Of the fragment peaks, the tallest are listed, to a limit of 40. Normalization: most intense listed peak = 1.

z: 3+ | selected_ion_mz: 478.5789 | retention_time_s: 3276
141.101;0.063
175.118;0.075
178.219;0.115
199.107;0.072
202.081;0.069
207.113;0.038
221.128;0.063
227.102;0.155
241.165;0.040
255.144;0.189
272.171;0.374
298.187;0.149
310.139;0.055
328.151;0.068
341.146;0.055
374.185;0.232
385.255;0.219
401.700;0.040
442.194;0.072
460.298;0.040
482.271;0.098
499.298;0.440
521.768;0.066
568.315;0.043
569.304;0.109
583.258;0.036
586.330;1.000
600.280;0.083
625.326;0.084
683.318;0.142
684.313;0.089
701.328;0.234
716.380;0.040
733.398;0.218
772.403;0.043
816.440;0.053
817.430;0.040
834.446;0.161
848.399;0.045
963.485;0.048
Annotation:
m/z 586.330: y5
m/z 499.298: y4
m/z 272.171: y2
m/z 701.328: b5
m/z 374.185: b2
m/z 385.255: y3
m/z 733.398: y6
m/z 255.144: y2-NH3
m/z 834.446: y7
m/z 227.102: PE internal
m/z 683.318: b5-H2O
m/z 569.304: y5-NH3
m/z 482.271: y4-NH3
m/z 600.280: b4
m/z 175.118: y1
m/z 199.107: PE-CO internal
m/z 202.081: SN internal
m/z 328.151: PET internal
m/z 521.768: y9-H2O 2+
m/z 310.139: PET-H2O internal
m/z 816.440: y7-H2O
m/z 963.485: y8
m/z 848.399: b6
m/z 568.315: y5-H2O
m/z 583.258: b4-NH3
Likeliest peptide: K[GG]MPETFSNLPR
Reliability: secure
Other candidates: n/a
Chemical formula: C62H100N18O19S
Share of listed intensity explained: 82%
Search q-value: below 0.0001
Protein: NEDD4 family-interacting protein 1 (NDFIP1, Q9BT67)
Species: Homo sapiens
Neutral mass: 1432.715 Da
Order not fixed by the main ion series: K1-M2

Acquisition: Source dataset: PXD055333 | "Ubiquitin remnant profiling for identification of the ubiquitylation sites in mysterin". Organism of origin: Homo sapiens. Sample details: strain: HEK293T; material: cells; genotype: mysterin RING finger mutant (H4014N) overexpression; extract: K-ε-GG ubiquitin remnant peptide enrichment. The digestion used trypsin. Acquisition details: instrument Orbitrap Fusion Lumos, fragmentation HCD.